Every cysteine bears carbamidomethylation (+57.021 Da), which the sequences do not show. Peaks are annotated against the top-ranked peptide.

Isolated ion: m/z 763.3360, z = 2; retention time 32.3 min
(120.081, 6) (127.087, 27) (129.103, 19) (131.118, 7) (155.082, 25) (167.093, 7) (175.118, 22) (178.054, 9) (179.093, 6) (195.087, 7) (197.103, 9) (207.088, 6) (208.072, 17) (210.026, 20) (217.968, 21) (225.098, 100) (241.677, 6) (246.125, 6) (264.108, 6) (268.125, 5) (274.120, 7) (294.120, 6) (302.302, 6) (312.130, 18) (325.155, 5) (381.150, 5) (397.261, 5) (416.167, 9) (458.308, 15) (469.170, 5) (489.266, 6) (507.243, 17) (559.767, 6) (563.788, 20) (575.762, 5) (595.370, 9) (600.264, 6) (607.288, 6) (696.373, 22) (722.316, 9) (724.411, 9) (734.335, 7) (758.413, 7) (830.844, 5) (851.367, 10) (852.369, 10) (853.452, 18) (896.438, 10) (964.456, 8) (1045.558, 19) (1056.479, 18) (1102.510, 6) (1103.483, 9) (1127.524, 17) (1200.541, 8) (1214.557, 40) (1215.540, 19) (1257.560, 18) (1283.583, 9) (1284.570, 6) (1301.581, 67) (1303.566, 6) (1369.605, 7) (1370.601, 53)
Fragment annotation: 175.118 y1 +R | 696.373 y6 | 896.438 y8 +AE | 1056.479 y9 +C | 1127.524 y10 +A | 1214.557 y11 +S | 1301.581 y12 +S | 225.098 b2 +SH | 312.130 b3 +S | 1283.583 y12-H2O | 1284.570 y12-NH3 | 207.088 b2-H2O | 294.120 b3-H2O | 381.150 b4-H2O | 197.103 a2
Candidate sequences:
1. SHSSACAEGYTLSR 99%
Modified residues: only the fixed ones
Elemental formula: C61H96N20O24S
Theoretical neutral mass: 1524.6627 Da
Mass error: -3.4 ppm
Intensity explained: 39%
Cleavages seen: 7 of 13
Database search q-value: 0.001
Source protein: Pro-epidermal growth factor (Egf, P01132)
Residues: 342-355
Organism: Mus musculus
Order not shown by the fragments: S1-H2, A7-E8, G9-S13

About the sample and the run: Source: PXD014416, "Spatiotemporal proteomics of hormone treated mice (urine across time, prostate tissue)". Organism of origin: Mus musculus. Protease for the digest: trypsin. Data were collected with HCD fragmentation on Q Exactive.